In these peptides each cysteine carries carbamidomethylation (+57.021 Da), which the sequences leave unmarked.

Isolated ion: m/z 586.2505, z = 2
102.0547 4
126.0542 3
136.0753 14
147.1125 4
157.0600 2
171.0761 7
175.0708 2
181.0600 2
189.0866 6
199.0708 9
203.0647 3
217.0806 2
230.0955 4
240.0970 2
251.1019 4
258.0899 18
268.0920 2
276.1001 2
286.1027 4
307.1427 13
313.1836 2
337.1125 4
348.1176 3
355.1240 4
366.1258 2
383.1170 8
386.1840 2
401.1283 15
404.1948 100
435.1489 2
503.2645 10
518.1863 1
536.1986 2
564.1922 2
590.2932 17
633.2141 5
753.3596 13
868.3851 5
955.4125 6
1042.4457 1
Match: ESSDYSVPCK, secure
Modified residues: only the fixed ones | Chemical formula: C48H74N12O20S | Monoisotopic mass: 1170.4863 Da | Share of listed intensity explained: 85% | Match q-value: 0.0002 | Measured neutral mass: 1170.486 Da | Residues whose order the peaks leave open: none
Fragment assignments: 147.1125 -> y1; 307.1427 -> y2; 404.1948 -> y3; 503.2645 -> y4; 590.2932 -> y5; 753.3596 -> y6; 868.3851 -> y7; 955.4125 -> y8; 1042.4457 -> y9; 217.0806 -> b2; 386.1840 -> y3-H2O; 199.0708 -> b2-H2O; 286.1027 -> b3-H2O; 401.1283 -> b4-H2O; 564.1922 -> b5-H2O; 102.0547 -> a1; 189.0866 -> a2; 157.0600 -> SS-H2O internal; 175.0708 -> SS internal; 203.0647 -> SD internal; 230.0955 -> PC-CO internal; 251.1019 -> YS internal; 258.0899 -> PC internal; 348.1176 -> SDY-H2O internal; 366.1258 -> SDY internal; 136.0753 -> imm. Y

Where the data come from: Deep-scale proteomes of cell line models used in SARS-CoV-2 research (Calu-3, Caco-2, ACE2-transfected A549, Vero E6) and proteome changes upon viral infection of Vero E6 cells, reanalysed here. Digestion protease: trypsin. The instrument in this experiment was Orbitrap Fusion Lumos.